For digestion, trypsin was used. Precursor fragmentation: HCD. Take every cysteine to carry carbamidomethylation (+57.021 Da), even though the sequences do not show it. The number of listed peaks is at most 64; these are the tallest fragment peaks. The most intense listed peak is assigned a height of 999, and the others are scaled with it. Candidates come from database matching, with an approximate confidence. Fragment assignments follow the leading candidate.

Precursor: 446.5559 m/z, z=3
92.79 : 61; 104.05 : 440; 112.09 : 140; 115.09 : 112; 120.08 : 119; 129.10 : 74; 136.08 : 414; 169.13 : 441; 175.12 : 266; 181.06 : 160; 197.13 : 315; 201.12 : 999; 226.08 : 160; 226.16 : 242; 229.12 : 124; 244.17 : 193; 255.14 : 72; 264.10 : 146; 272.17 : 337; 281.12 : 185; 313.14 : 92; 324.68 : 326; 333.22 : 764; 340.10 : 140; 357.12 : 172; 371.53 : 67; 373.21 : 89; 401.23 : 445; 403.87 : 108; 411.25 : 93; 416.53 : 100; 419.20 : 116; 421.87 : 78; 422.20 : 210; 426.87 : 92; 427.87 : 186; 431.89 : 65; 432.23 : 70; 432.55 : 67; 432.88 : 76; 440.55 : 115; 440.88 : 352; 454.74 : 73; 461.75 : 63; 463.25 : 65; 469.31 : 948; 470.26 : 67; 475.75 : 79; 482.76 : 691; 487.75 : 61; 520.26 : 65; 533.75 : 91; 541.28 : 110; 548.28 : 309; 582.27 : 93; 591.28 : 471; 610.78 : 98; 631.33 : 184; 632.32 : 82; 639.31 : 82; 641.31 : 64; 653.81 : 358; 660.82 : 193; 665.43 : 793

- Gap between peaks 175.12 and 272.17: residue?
  A residue mass of 97.05, that of proline (P), matches the observed gap of 97.05.

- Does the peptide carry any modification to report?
  Yes, the peptide is modified: cyclisation to pyroglutamate on the N-terminus and methylation on R5.

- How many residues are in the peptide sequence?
  A total of 10 residues.

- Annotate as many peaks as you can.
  {"104.05": "imm(M)", "112.09": "imm(R-NH3)", "136.08": "imm(Y)", "175.12": "y1", "226.08": "b2", "255.14": "y2-NH3", "272.17": "y2", "324.68": "y5++", "340.10": "b3-NH3", "357.12": "b3", "371.53": "y8+++", "401.23": "y6-NH3++", "411.25": "y3-NH3", "440.55": "precursor-H2O+++", "440.88": "precursor-NH3+++", "482.76": "y7-NH3++", "533.75": "b8++", "548.28": "y8-NH3++", "582.27": "b9++", "631.33": "y5-NH3"}

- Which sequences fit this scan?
  (pyro)-QNMYR(me)GYRPR
Confidence: 0.98